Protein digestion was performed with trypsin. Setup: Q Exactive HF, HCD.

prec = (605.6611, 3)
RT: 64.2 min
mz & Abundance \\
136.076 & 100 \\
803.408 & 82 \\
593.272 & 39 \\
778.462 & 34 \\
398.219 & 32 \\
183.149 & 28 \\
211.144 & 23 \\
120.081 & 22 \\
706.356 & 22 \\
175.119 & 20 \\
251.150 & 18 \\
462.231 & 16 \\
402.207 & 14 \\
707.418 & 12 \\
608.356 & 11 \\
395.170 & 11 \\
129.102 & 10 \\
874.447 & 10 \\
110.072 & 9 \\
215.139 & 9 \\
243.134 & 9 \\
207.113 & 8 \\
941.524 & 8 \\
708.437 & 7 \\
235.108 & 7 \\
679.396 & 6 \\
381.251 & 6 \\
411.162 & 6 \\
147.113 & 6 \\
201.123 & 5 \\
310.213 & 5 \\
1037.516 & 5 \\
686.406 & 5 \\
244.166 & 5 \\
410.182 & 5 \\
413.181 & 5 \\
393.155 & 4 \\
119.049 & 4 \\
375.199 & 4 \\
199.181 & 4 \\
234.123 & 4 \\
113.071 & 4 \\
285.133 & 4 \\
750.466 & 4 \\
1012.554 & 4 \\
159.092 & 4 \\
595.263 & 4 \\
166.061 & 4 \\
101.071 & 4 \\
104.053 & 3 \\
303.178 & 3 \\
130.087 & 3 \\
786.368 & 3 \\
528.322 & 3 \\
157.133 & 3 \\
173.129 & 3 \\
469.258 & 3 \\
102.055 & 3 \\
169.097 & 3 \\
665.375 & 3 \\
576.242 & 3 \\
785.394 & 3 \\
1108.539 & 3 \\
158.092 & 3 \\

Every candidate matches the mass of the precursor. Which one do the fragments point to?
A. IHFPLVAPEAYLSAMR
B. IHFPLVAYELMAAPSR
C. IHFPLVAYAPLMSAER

Choice C (IHFPLVAYAPLMSAER). The b and y ions that match come to 8 for A, 10 for B and 17 for C.

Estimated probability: 99%
Matched peaks: 102.055 immonium E | 104.053 immonium M | 110.072 immonium H | 120.081 immonium F | 136.076 immonium Y | 158.092 y1-17 | 169.097 internal AP | 175.119 y1 | 183.149 internal PL-28 | 207.113 internal AY-28 | 211.144 internal PL | 235.108 internal AY | 251.150 b2 | 285.133 internal HF | 310.213 internal PLV | 375.199 y3 | 381.251 internal PLVA | 398.219 b3 | 402.207 y7^2 | 462.231 y4 | 576.242 y5-17 | 593.272 y5 | 608.356 b5 | 706.356 y6 | 707.418 b6 | 750.466 a7 | 778.462 b7 | 785.394 y7-18 | 803.408 y7 | 874.447 y8 | 941.524 b8 | 1012.554 b9 | 1037.516 y9 | 1108.539 y10